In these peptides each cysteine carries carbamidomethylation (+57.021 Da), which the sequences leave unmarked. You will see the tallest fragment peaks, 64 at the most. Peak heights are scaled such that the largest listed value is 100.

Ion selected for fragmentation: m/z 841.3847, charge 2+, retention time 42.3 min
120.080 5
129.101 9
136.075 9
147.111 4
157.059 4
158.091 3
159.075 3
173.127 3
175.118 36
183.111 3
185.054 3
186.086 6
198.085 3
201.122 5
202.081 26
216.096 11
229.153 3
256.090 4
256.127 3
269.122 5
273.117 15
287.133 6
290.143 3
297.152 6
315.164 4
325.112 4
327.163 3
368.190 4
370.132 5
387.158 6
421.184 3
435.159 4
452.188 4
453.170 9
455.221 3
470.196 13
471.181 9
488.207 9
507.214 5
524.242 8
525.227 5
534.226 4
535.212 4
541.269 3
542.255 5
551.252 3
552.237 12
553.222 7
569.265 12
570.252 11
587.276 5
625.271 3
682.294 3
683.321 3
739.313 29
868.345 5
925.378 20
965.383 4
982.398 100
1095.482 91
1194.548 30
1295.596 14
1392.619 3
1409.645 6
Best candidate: SNANTVIGGEGGGFMDR
Certainty: very strong, 99%
PTMs: none
Chemical formula: C68H108N22O26S
Theoretical neutral mass: 1680.7526 Da
Mass error: +1.3 ppm
Explained intensity: 80%
Taxon: Phaeodactylum tricornutum
Interpreted peaks: immonium F at 120.080; y1-NH3 at 158.091; internal-TV-CO at 173.127; y1 at 175.118; internal-TV-H2O at 183.111; b2-NH3 at 185.054; internal-NA at 186.086; internal-NT-H2O at 198.085; internal-TV at 201.122; b2 at 202.081; internal-NT at 216.096; b3-NH3 at 256.090; internal-ANT-H2O at 269.122; b3 at 273.117; internal-ANT at 287.133; y2 at 290.143; internal-NTV-H2O at 297.152; internal-NTV at 315.164; b4-NH3 at 370.132; b4 at 387.158; y3 at 421.184; b5-H2O at 470.196; b5-NH3 at 471.181; b5 at 488.207; b6-H2O at 569.265; b6-NH3 at 570.252; b6 at 587.276; y5 at 625.271; y6 at 682.294; y7 at 739.313; y9 at 925.378; y10 at 982.398; y11 at 1095.482; y12 at 1194.548; y13 at 1295.596; b15 at 1392.619; y14 at 1409.645

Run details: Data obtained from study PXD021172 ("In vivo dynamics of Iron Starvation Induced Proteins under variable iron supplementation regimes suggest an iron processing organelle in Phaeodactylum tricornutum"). The specimen is from Phaeodactylum tricornutum. Experimental condition: material: cells. The peptides come from proteins digested with trypsin. The instrument in this experiment was Q Exactive Plus.